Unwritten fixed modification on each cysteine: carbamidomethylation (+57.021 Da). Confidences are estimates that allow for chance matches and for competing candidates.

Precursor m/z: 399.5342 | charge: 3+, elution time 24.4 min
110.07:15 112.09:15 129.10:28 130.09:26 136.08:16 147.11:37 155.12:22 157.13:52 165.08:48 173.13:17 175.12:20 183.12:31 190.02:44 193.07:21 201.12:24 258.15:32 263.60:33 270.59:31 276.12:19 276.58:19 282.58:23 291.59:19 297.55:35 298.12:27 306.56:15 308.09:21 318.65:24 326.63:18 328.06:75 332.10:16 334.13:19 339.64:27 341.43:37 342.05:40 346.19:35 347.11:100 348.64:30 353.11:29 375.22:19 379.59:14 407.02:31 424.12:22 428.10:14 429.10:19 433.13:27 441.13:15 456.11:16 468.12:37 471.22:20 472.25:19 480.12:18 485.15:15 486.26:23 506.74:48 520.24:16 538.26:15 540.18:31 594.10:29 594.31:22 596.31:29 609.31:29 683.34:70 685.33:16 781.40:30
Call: ALACTAHAPER
P(correct): 90%
Modifications: only the fixed ones; Calculated mass: 1195.5768 Da; Precursor mass error: +3.3 ppm; Cleavages seen: 6 of 10; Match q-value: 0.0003; Species: Mus musculus
Marked peaks:
110.07 15 imm(H)
112.09 15 imm(R-NH3)
129.10 28 ?
130.09 26 ?
136.08 16 ?
147.11 37 ?
155.12 22 ?
157.13 52 a2
165.08 48 ?
173.13 17 ?
175.12 20 y1
183.12 31 ?
190.02 44 ?
193.07 21 ?
201.12 24 ?
258.15 32 ?
263.60 33 ?
270.59 31 ?
276.12 19 ?
276.58 19 ?
282.58 23 ?
291.59 19 ?
297.55 35 ?
298.12 27 ?
306.56 15 ?
308.09 21 ?
318.65 24 ?
326.63 18 ?
328.06 75 ?
332.10 16 ?
334.13 19 ?
339.64 27 ?
341.43 37 ?
342.05 40 ?
346.19 35 ?
347.11 100 ?
348.64 30 ?
353.11 29 ?
375.22 19 ?
379.59 14 ?
407.02 31 ?
424.12 22 ?
428.10 14 ?
429.10 19 ?
433.13 27 ?
441.13 15 ?
456.11 16 ?
468.12 37 ?
471.22 20 y8++
472.25 19 y4
480.12 18 ?
485.15 15 ?
486.26 23 ?
506.74 48 y9++
520.24 16 ?
538.26 15 ?
540.18 31 ?
594.10 29 ?
594.31 22 ?
596.31 29 ?
609.31 29 y5
683.34 70 ?
685.33 16 ?
781.40 30 y7

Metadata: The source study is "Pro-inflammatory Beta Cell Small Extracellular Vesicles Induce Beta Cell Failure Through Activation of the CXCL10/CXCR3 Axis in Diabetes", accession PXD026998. Species: Mus musculus. Recorded for this sample: strain: MIN6; material: small extracellular vesicles from beta cells. Digestion enzyme: trypsin. Spectra were acquired by HCD fragmentation; the instrument was Orbitrap Fusion Lumos.